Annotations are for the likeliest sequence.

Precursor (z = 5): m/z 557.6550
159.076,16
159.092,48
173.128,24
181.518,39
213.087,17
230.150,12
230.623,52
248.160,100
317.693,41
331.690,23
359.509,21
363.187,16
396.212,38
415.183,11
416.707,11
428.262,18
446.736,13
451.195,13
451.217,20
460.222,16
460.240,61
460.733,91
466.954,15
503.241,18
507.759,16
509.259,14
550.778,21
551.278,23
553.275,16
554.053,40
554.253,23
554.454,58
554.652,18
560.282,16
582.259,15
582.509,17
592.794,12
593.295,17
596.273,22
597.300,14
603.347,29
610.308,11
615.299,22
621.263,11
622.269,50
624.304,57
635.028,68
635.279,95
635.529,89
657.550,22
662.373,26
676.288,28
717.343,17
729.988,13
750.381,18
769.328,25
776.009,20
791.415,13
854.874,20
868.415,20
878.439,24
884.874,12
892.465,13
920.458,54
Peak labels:
| m/z | ion |
|---|---|
| 248.160 | y2 |
| 363.187 | y3 |
| 460.240 | y4 |
| 230.623 | y4^2 |
| 597.300 | y5 |
| 868.415 | y8 |
| 503.241 | y9^2 |
| 359.509 | y10^3 |
| 596.273 | y11^2 |
| 676.288 | y12^2 |
| 451.195 | y12^3 |
| 769.328 | y13^2 |
| 622.269 | y16^3 |
| 159.076 | b2 |
| 428.262 | b4 |
| 662.373 | b6 |
| 331.690 | b6^2 |
| 791.415 | b7 |
| 396.212 | b7^2 |
| 920.458 | b8 |
| 460.733 | b8^2 |
| 509.259 | b9^2 |
| 624.304 | b11^2 |
| 717.343 | b12^2 |
| 854.874 | b14^2 |
| 729.988 | b19^3 |
| 230.150 | y2-H2O |
| 550.778 | b10-H2O^2 |
| 615.299 | b11-H2O^2 |
| 892.465 | a8 |
| 554.053 | prec-H2O^5 |
| 554.253 | prec-NH3^5 |
| 213.087 | int. PD |
| 159.092 | imm(W) |
| 551.278 | b10-H2O^2 M+1 |
| 554.454 | prec-NH3^5 M+1 |
| 554.652 | prec-NH3^5 M+2 |
Sequences that fit:
#1 SALRPHEEPTEWC[Carbamidomethyl]DAHGVDHPDTK [99%]
PTMs: carbamidomethylation on C13; Error: +1.0 ppm; Matched intensity: 62%; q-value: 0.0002; Protein match: Uncharacterized protein (CHLRE_07g354850v5, A0A2K3DLM1); Species: Chlamydomonas reinhardtii

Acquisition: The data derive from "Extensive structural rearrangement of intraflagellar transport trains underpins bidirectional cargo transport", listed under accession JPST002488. Sampled organism(s): Chlamydomonas reinhardtii. Sample conditions: strain: CC-4422 (dhc1b-3, mt+); genotype: dhc1b-3 temperature-sensitive dynein-2 heavy chain mutant; material: cilia; treatment: 34 °C for 10 hours, in situ DSSO cross-linking; medium: Tris-acetate-phosphate (TAP); extract: DSSO cross-linked peptides, size exclusion chromatography fraction; fraction: SEC C4. Cleaved with trypsin. Instrument = Orbitrap Eclipse.